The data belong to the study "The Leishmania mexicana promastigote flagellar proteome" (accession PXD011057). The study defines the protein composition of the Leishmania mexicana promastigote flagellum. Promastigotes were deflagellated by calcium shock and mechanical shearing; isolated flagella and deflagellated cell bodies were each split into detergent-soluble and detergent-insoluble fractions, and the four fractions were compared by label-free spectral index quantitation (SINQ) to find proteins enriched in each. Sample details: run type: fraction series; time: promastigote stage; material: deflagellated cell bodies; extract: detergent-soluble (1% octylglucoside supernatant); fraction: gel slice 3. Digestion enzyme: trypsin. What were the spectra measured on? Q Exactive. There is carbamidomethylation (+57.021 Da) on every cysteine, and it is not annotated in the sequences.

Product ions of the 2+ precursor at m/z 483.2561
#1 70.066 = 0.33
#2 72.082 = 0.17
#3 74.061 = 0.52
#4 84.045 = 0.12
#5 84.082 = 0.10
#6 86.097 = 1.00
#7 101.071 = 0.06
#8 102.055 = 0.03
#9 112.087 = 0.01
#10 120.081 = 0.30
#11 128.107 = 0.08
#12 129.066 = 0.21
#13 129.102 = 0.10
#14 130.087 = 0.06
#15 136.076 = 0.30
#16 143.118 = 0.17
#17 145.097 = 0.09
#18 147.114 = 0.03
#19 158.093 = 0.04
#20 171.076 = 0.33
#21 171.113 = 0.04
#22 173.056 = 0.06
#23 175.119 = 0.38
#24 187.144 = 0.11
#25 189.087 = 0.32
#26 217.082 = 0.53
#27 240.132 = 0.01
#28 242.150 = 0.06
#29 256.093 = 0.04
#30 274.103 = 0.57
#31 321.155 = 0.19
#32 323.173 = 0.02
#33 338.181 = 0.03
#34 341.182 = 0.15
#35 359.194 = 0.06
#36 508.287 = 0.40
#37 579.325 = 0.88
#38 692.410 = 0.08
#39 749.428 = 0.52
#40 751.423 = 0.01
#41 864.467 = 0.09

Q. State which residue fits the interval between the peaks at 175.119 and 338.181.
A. Peak-to-peak difference 163.062; matches tyrosine (Y), residue mass 163.063.

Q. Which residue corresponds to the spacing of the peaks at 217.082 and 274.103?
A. The distance between the peaks is 57.021, which fits the residue mass of glycine (G), 57.021.

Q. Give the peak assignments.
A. 175.119 -> y1, 338.181 -> y2, 508.287 -> y4, 579.325 -> y5, 692.410 -> y6, 749.428 -> y7, 217.082 -> b2, 274.103 -> b3, 158.093 -> y1-NH3, 321.155 -> y2-NH3, 256.093 -> b3-H2O, 74.061 -> a1, 189.087 -> a2, 101.071 -> internal-AG-CO, 129.066 -> internal-AG, 143.118 -> internal-GL-CO, 171.113 -> internal-GL, 173.056 -> internal-DG, 242.150 -> internal-GLA, 86.097 -> immonium L/I, 112.087 -> immonium R-NH3, 136.076 -> immonium Y

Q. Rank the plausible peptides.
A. TDGLAGLYR
Probability correct: 0.99

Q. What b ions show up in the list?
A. b2 and b3.

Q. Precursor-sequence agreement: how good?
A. Compared with the calculated m/z (483.2562), the error amounts to -0.2 ppm.

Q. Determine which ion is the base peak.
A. The signal at m/z 86.097 corresponds to immonium L/I, namely the immonium ion of leucine or isoleucine.